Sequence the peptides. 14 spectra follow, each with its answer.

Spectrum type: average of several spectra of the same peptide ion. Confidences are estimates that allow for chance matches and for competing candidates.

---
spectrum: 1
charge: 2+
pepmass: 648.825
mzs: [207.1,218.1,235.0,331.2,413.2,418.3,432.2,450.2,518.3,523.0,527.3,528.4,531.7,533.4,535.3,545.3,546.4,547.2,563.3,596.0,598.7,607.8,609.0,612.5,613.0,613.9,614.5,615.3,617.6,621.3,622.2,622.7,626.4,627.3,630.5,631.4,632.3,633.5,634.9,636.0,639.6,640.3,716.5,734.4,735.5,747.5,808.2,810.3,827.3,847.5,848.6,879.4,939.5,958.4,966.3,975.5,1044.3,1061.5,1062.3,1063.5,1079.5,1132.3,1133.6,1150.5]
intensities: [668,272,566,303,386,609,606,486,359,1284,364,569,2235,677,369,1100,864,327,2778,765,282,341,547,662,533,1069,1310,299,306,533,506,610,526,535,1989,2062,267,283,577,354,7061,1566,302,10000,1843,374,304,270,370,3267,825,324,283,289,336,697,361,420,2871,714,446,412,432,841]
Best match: SFSQISNDSLAK, 0.99
Explained peaks:
207.1 a2
331.2 y3
418.3 y4
432.2 b4-H2O
450.2 b4
523.0 y10-H2O++
531.7 y10++
533.4 y5
535.3 a5
545.3 b5-H2O
563.3 b5
639.6 parent-H2O++
734.4 y7
735.5 y7 M+1
847.5 y8
848.6 y8 M+1
879.4 b8
975.5 y9
1061.5 b10-H2O
1079.5 b10
1133.6 b11-NH3
1150.5 b11

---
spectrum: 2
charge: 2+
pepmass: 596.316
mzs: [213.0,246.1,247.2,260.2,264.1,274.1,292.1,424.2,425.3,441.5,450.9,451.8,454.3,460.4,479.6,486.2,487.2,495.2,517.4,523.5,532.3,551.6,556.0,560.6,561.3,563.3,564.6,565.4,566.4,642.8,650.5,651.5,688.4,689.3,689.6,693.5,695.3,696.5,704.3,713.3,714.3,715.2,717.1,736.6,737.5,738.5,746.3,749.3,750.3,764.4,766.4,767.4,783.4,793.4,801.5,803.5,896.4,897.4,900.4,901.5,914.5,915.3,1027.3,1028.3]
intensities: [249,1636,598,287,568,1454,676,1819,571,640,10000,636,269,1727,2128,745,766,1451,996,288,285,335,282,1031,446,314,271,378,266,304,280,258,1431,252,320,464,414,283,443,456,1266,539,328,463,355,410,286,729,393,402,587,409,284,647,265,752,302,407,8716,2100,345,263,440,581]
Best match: QYPDLDSILK, 0.99
Explained peaks:
260.2 y2
264.1 a2
274.1 b2-H2O
292.1 b2
450.9 y8++
460.4 y4
486.2 b4-H2O
487.2 b4-NH3
688.4 y6
689.3 y6 M+1
714.3 b6-H2O
803.5 y7
900.4 y8
901.5 y8 M+1
914.5 b8-H2O

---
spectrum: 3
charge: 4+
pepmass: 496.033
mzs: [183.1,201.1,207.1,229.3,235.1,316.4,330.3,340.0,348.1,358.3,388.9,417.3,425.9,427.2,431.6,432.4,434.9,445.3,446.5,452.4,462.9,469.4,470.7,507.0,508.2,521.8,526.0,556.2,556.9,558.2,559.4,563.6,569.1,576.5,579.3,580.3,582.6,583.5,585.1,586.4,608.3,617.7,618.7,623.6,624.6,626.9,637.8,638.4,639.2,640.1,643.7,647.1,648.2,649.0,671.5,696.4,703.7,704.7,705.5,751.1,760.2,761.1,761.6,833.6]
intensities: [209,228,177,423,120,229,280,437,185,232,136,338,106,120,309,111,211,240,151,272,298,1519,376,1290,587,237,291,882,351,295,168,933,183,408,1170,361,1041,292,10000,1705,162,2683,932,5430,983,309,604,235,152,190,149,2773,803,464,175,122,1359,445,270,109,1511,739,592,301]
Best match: LDSFLIEITRDVLRYK, 0.99
Explained peaks:
229.3 b2
316.4 b3
445.3 b4-H2O
469.4 y11+++
526.0 y8++
556.2 y13+++
576.5 b5
579.3 y4 or y14-H2O+++
582.6 y9++
585.1 y14+++
623.6 y15+++
647.1 y10++
703.7 y11++
760.2 y12++
833.6 y13++

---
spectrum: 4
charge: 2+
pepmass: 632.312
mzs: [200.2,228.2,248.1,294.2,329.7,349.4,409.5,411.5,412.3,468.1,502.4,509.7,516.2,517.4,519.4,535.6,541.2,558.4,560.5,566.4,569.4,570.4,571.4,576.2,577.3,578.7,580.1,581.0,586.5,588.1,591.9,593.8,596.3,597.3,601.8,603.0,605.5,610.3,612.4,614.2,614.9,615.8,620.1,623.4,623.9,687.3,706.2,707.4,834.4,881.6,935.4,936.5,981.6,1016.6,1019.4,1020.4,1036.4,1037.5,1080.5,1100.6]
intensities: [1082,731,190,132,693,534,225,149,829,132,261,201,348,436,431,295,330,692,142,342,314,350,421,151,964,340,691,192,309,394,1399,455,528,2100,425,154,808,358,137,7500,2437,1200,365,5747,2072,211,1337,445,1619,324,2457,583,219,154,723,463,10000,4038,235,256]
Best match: NITTQENNTTK, 0.99
Explained peaks:
200.2 a2
228.2 b2
248.1 y2
349.4 y3
412.3 b4-H2O
541.2 b5-NH3
558.4 b5
577.3 y5
623.4 parent-H2O++
687.3 b6
706.2 y6
834.4 y7
935.4 y8
936.5 y8 M+1
1019.4 y9-NH3
1020.4 y9-NH3 M+1
1036.4 y9
1037.5 y9 M+1
1100.6 b10-NH3

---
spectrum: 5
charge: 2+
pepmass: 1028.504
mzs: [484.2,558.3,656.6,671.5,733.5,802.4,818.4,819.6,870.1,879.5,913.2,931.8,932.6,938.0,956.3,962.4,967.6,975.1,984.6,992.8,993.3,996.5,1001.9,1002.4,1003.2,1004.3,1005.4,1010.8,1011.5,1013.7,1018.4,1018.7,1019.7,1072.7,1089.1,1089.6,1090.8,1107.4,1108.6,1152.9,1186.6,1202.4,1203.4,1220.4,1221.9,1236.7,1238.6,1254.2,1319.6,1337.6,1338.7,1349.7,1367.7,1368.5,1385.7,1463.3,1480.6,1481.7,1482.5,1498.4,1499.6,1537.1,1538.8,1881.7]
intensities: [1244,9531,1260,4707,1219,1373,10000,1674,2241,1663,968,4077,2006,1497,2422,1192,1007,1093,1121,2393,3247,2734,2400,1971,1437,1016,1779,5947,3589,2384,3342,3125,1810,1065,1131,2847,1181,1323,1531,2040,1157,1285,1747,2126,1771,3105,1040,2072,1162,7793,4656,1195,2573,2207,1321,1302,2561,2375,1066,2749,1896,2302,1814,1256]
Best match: SDDSNSITM[+15.9949]ASLFIGNLVR, 0.99
Explained peaks:
484.2 y4-NH3
558.3 y5
671.5 y6
802.4 b8-H2O
818.4 y7
819.6 y7 M+1
870.1 y16++
931.8 y8
1018.4 y9
1089.6 y10
1107.4 b11-H2O
1220.4 b12-H2O
1236.7 y11
1238.6 b12
1319.6 y12-H2O
1337.6 y12
1338.7 y12 M+1
1385.7 b13
1480.6 b14-H2O
1481.7 b14-H2O M+1
1881.7 b18

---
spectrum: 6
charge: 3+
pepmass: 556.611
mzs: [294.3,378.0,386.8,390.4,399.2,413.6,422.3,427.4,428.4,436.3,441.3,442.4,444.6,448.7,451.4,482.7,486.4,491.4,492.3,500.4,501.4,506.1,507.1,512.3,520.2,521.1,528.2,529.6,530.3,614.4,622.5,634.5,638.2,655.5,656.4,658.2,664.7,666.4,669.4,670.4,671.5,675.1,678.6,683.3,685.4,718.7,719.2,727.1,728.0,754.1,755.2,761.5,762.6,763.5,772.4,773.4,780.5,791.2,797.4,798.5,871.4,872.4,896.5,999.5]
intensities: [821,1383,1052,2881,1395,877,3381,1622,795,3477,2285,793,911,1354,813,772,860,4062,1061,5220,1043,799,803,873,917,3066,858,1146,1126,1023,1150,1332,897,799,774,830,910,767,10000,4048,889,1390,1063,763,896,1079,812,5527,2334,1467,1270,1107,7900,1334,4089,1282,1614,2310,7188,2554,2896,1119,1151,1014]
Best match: SGANAHYAVQIDFFK, 0.99
Explained peaks:
294.3 y2
386.8 b8++
399.2 y6++
427.4 b9-H2O++
436.3 b9++
441.3 y3
442.4 y3 M+1
448.7 y7++
491.4 b10-H2O++
500.4 b10++
614.4 b12++
634.5 y10++
669.4 y5
670.4 y5 M+1
683.3 b7-H2O
727.1 y12++
761.5 b14++
762.6 y13++
772.4 b8
773.4 b8 M+1
791.2 y14++
797.4 y6
798.5 y6 M+1
871.4 b9
872.4 b9 M+1
896.5 y7
999.5 b10

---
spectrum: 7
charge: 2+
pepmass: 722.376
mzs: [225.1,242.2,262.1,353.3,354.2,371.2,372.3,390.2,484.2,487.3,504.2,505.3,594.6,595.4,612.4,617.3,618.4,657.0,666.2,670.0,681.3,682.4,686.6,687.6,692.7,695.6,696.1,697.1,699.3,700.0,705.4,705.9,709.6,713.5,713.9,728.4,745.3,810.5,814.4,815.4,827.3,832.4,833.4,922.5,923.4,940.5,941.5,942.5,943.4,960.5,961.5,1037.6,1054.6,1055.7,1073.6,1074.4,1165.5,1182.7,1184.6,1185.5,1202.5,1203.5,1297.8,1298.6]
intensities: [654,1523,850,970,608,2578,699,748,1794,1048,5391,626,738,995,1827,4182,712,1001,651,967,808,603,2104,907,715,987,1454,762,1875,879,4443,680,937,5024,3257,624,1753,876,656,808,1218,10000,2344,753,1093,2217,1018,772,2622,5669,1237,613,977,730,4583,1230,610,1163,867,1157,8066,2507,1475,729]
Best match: LQELQSQLNQDK, 0.99
Explained peaks:
225.1 b2-NH3
242.2 b2
262.1 y2
353.3 b3-H2O
371.2 b3
390.2 y3
484.2 b4
504.2 y4
505.3 y4 M+1
595.4 b5-NH3
612.4 b5
617.3 y5
618.4 y5 M+1
657.0 y11-H2O++
681.3 b6-H2O
699.3 b6
713.5 parent-H2O++
728.4 y6-NH3
745.3 y6
810.5 b7-NH3
814.4 y7-H2O
815.4 y7-NH3
827.3 b7
832.4 y7
833.4 y7 M+1
922.5 b8-H2O
923.4 b8-NH3
940.5 b8
941.5 b8 M+1
943.4 y8-NH3
960.5 y8
961.5 y8 M+1
1037.6 b9-NH3
1054.6 b9
1055.7 b9 M+1
1073.6 y9
1074.4 y9 M+1
1165.5 b10-NH3
1182.7 b10
1184.6 y10-H2O
1185.5 y10-NH3
1202.5 y10
1203.5 y10 M+1
1297.8 b11

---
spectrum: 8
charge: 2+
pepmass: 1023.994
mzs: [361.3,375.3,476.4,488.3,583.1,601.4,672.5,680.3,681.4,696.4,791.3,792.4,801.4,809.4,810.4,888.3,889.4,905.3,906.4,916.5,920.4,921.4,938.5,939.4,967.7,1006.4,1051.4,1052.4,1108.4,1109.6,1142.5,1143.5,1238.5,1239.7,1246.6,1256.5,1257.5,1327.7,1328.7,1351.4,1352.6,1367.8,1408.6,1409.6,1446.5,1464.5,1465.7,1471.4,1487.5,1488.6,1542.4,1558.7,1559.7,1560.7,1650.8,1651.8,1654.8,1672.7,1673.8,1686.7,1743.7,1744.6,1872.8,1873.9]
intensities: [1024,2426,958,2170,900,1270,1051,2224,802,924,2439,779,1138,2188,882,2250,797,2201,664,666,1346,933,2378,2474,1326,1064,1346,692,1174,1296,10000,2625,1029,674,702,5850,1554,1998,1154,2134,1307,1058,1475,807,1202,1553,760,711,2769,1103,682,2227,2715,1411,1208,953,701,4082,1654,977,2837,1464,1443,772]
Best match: LFEVAC[+57.0215]ANPEDEALLAER, 0.99
Explained peaks:
375.3 y3
488.3 y4
601.4 y5
672.5 y6
791.3 b7
792.4 b7 M+1
801.4 y7
888.3 b8-NH3
889.4 b8-NH3 M+1
905.3 b8
906.4 b8 M+1
916.5 y8
967.7 y17++
1142.5 y10
1143.5 y10 M+1
1238.5 y11-H2O
1239.7 y11-H2O M+1
1246.6 b11
1256.5 y11
1257.5 y11 M+1
1327.7 y12
1328.7 y12 M+1
1446.5 b13
1487.5 y13
1488.6 y13 M+1
1542.4 b14-NH3
1558.7 y14
1559.7 b14
1560.7 b14 M+1
1654.8 b15-H2O
1672.7 b15
1673.8 b15 M+1
1743.7 b16
1744.6 b16 M+1
1872.8 b17
1873.9 b17 M+1

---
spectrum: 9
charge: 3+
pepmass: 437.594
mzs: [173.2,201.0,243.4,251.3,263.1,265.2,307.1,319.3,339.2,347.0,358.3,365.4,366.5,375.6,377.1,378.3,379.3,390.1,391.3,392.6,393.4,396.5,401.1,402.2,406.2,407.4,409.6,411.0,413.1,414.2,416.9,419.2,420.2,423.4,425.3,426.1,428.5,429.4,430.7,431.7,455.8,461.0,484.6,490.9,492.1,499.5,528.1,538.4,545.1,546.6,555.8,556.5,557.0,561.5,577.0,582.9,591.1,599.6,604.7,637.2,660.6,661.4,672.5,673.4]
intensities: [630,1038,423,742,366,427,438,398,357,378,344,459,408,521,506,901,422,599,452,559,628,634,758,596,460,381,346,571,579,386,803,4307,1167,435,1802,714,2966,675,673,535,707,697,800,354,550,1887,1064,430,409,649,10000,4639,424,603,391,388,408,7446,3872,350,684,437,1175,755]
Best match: LSISHIVTELAK, 0.99
Explained peaks:
378.3 y7-H2O++
401.1 b4
499.5 y9++
555.8 y10++
599.6 y11++

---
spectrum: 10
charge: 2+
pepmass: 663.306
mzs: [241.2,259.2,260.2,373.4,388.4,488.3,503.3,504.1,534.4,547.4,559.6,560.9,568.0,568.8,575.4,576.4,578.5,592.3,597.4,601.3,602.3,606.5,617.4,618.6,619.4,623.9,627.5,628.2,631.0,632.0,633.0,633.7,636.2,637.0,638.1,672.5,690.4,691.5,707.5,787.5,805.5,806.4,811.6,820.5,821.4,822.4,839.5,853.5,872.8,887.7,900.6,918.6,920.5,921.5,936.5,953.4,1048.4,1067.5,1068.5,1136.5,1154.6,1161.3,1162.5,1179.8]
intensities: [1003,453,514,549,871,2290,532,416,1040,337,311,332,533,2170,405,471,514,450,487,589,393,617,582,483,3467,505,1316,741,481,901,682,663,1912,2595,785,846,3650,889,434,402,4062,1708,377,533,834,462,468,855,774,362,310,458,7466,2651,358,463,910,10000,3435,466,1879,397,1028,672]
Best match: NGSFDDAMDLLK, 0.99
Explained peaks:
241.2 b3-H2O
259.2 b3
260.2 y2
373.4 y3
488.3 y4
503.3 b5-H2O
534.4 y9++
568.8 y10-H2O++
601.3 y5-H2O
606.5 y11++
619.4 y5
636.2 b6
672.5 y6-H2O
690.4 y6
691.5 y6 M+1
787.5 y7-H2O
805.5 y7
806.4 y7 M+1
821.4 b8-NH3
822.4 b8-NH3 M+1
920.5 y8
921.5 y8 M+1
953.4 b9
1048.4 b10-H2O
1067.5 y9
1068.5 y9 M+1
1136.5 y10-H2O
1154.6 y10
1162.5 b11-NH3

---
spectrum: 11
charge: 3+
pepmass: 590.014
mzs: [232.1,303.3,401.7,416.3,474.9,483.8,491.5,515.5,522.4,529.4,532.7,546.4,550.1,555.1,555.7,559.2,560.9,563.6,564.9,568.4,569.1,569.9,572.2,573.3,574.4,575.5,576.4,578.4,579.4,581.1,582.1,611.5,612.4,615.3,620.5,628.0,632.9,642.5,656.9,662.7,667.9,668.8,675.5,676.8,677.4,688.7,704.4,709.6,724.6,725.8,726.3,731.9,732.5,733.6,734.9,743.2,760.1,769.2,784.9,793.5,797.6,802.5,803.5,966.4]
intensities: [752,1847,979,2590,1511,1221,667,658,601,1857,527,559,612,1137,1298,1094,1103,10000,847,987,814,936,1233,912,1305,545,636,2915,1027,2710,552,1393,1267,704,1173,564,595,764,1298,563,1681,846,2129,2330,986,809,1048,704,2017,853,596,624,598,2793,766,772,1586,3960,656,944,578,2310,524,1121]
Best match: LRASLAPGTVC[+57.0215]ILLAGR, 0.99
Explained peaks:
232.1 y2
303.3 y3
416.3 y4
474.9 b10-H2O++
483.8 b10++
529.4 y5
563.6 b11++
611.5 b12-H2O++
620.5 b12++
642.5 y6
667.9 b13-H2O++
709.6 b7
724.6 b14-H2O++
733.6 b14++
760.1 b15-H2O++
769.2 b15++
797.6 b16++
802.5 y7
803.5 y7 M+1

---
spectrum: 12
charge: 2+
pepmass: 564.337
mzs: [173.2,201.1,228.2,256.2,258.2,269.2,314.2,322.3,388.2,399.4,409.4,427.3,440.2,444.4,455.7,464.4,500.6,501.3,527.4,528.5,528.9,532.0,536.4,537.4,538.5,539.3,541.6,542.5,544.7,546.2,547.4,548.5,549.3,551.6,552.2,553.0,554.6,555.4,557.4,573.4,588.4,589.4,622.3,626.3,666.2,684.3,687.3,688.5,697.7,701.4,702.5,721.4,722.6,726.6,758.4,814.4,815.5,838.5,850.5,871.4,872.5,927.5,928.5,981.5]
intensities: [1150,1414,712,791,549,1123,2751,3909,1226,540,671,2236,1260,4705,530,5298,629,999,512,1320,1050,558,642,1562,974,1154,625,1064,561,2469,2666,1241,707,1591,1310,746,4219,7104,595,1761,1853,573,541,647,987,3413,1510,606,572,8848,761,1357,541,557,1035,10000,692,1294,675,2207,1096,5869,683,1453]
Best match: SLILQEPSLK, 0.99
Explained peaks:
173.2 a2
201.1 b2
314.2 b3
409.4 b4-H2O
427.3 b4
444.4 y4
464.4 y8++
527.4 a5
537.4 b5-H2O
573.4 y5
684.3 b6
701.4 y6
702.5 y6 M+1
814.4 y7
815.5 y7 M+1
850.5 b8-H2O
927.5 y8
928.5 y8 M+1
981.5 b9

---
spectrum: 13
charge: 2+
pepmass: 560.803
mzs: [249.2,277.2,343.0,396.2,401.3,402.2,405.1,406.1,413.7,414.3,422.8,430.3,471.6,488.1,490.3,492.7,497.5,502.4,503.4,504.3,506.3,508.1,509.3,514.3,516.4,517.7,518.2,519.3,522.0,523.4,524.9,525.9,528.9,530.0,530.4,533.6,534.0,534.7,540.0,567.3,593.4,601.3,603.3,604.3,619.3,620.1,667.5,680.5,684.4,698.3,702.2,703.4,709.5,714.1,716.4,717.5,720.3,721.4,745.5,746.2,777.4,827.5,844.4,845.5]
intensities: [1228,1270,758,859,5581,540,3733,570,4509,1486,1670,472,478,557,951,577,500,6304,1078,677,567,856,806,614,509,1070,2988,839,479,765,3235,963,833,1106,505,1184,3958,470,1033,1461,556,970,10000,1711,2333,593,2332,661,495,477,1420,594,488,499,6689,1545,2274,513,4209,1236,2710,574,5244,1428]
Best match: LYQITTPER, 0.99
Explained peaks:
249.2 a2
277.2 b2
401.3 y3
402.2 y3 M+1
405.1 b3
406.1 b3 M+1
422.8 y7++
502.4 y4
503.4 y4 M+1
518.2 b4
519.3 b4 M+1
601.3 b5-H2O
603.3 y5
604.3 y5 M+1
619.3 b5
698.3 y6-H2O
716.4 y6
717.5 y6 M+1
720.3 b6
721.4 b6 M+1
827.5 y7-NH3
844.4 y7
845.5 y7 M+1

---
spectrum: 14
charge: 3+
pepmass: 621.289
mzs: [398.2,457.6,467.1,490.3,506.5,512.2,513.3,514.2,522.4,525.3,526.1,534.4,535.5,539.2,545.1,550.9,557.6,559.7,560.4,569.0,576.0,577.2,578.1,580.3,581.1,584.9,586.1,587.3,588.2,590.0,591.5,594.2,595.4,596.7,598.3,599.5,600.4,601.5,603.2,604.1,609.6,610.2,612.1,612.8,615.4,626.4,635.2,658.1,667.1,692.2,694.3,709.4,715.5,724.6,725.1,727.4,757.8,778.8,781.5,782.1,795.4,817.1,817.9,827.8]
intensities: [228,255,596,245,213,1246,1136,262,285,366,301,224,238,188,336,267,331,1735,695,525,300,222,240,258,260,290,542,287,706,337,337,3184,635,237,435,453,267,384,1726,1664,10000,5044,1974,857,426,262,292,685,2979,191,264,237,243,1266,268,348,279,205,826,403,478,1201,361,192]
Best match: QTANDLTGEHTC[+57.0215]VM[+15.9949]LR, 0.99
Explained peaks:
512.2 b5-H2O
559.7 y9++
610.2 y10++
667.1 y11++
694.3 y5
724.6 y12++
781.5 y13++
795.4 y6
817.1 y14++

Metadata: Taxon: Schizosaccharomyces pombe. The experiment used CID for fragmentation. Fragment m/z values are accurate only to about 0.5.